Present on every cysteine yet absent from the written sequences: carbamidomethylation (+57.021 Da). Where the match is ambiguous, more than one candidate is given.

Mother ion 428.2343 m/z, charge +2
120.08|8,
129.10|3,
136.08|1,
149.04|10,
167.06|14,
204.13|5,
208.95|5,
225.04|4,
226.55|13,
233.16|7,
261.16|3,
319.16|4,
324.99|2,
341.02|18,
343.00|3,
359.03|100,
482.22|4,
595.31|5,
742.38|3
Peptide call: IFIYDGK
ID confidence: confident, 99%
PTMs: none
Elemental formula: C42H62N8O11
Calculated mass: 854.4538 Da
Precursor mass error: +0.3 ppm
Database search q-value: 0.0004
Order not fixed by the main ion series: G6-K7
Peak identities: immonium F 120.08; a2 233.16; y5 595.31; y2 204.13; y3 319.16; y4 482.22; b2 261.16; y6 742.38; y1-18 129.10; immonium Y 136.08

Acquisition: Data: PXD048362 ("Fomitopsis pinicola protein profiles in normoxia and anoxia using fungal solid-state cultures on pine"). In terms of species, the sample is from Fomitopsis pinicola. Proteins were digested with trypsin. The measurements were made on Orbitrap Exploris 480.